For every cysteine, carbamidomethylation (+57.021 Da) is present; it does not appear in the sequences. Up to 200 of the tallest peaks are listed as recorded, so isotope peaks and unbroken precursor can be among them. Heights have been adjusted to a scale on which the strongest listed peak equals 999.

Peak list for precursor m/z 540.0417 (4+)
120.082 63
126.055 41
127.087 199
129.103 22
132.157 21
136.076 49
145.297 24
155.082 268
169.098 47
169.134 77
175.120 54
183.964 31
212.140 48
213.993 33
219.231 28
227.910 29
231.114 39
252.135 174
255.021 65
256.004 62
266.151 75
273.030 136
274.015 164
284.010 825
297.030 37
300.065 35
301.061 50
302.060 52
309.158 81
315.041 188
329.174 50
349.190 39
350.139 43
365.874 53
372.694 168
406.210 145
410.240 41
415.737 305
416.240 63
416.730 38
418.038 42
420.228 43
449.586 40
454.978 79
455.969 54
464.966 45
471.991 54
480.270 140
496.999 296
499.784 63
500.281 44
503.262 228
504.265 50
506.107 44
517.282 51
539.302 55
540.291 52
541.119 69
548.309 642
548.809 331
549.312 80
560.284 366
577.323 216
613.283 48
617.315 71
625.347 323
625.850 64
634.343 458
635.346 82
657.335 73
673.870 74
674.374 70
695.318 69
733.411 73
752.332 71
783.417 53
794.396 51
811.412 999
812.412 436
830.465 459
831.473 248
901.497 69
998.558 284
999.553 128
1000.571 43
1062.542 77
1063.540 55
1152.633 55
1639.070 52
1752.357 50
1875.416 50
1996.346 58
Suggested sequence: GPPGPPGPPGPPGPPAPVGPPHAR (prob. 0.75); PGPGPPGPPGPPGPPAPVGPPHAR (prob. 0.20)
The peaks leave doubt about the order of one residue pair.
Measured neutral mass: 2156.138 Da
Interpreted peaks, taking the likeliest candidate: 811.412 b10 | 548.309 y11 2+ | 830.465 y8 | 634.343 y6 | 812.412 b10 isotope | 560.284 b7 | 548.809 y11 2+ isotope | 625.347 y13 2+ | 415.737 y8 2+ | 998.558 y10 | 155.082 b2 | 831.473 y8 isotope | 503.262 b6 | 577.323 y5 | 127.087 a2 | 252.135 b3 | 406.210 b5 | 480.270 y4 | 999.553 y10 isotope | 635.346 y6 isotope | 309.158 b4 | 549.312 y11 2+ 2nd isotope | 1062.542 b13 | 266.151 int. PPA | 673.870 y14 2+ | 733.411 y7 | 657.335 b8 | 617.315 y6-NH3 | 674.374 y14 2+ isotope | 901.497 y9 | 625.850 y13 2+ isotope | 416.240 y8 2+ isotope | 499.784 y10 2+ | 1152.633 y12 | 1063.540 b13 isotope | 175.120 y1 | 783.417 a10 | 365.874 y11 3+ | 517.282 int. PPGPPA | 504.265 b6 isotope | 169.098 int. PA | 500.281 y10 2+ isotope | 420.228 int. PGPPA | 449.586 y14 3+ | 349.190 int. PPGP

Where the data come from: The sample originates from Homo sapiens. Proteolytic enzyme: trypsin. Ions fragmented via HCD.